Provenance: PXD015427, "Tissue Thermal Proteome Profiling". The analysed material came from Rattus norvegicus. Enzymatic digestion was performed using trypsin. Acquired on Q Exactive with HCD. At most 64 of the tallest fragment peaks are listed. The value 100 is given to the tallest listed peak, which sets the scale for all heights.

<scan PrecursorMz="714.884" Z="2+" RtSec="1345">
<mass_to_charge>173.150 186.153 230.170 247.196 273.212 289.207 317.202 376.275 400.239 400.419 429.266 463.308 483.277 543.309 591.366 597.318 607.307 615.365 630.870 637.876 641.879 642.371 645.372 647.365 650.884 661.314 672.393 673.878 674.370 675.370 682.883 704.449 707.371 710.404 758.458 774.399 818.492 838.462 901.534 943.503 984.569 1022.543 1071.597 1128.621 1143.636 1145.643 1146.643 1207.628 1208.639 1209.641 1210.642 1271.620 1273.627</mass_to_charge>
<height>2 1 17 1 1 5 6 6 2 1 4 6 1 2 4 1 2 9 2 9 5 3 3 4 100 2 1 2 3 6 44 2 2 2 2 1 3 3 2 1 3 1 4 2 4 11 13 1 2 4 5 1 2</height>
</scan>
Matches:
#1 [+229.1629]-SM[+15.9949]M[+15.9949]NLQSK[+229.1629] | highly likely
Modified residues: a TMT 6/10/11-plex tag on the N-terminus, oxidation on M2, oxidation on M3 and a TMT 6/10/11-plex tag on K8 | Calculated monoisotopic mass: 1427.7518 Da | Bond coverage: 6 of 7 | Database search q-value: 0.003 | Species: Rattus norvegicus | Precursor neutral mass: 1427.753 Da
Marked peaks: 376.275 y1, 463.308 y2, 591.366 y3, 704.449 y4, 818.492 y5, 317.202 b1, 901.534 y6-CH4SO, 400.239 b2-CH4SO, 661.314 b4-CH4SO, 774.399 b5-CH4SO, 289.207 a1, 682.883 prec-CH4SO++, 230.170 cleaved tag